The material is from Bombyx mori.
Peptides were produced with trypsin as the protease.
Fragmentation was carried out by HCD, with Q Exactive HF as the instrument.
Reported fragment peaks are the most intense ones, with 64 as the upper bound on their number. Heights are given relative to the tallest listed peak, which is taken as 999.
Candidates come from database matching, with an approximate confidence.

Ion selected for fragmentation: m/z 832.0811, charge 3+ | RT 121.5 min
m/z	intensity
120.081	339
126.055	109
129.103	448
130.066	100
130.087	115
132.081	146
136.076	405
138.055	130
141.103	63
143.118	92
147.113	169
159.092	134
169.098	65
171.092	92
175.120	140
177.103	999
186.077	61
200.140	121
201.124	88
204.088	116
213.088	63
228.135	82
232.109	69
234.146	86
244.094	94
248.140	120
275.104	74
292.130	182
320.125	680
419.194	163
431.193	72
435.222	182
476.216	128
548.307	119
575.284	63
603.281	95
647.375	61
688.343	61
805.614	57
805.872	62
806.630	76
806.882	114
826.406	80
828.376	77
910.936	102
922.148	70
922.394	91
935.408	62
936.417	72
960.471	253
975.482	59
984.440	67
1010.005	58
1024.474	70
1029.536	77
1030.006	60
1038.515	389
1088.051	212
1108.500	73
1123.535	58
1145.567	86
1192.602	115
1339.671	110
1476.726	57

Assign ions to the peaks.
147.113: y1; 234.146: y2; 435.222: y4; 548.307: y5; 647.375: y6; 1029.536: y10; 1192.602: y11; 1339.671: y12; 1476.726: y13; 910.936: y16(2+); 960.471: y17(2+); 1010.005: y18(2+); 1038.515: y19(2+); 1088.051: y20(2+); 1145.567: y21(2+); 320.125: b2; 419.194: b3; 476.216: b4; 575.284: b5; 129.103: y1-18; 130.087: y1-17; 1030.006: y19-17(2+); 177.103: a1; 292.130: a2; 826.406: precursor-17(3+); 201.124: int(IS); 244.094: int(EN); 120.081: imm F; 136.076: imm Y

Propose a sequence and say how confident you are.
* [Carbamidomethyl]-FDVGVVENTHFYSSHAVISNSK 85%

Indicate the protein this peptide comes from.
Apolipophorins (A0A8R2AHC4), residues 1381 to 1402; it is shared, with other genes numbering 2.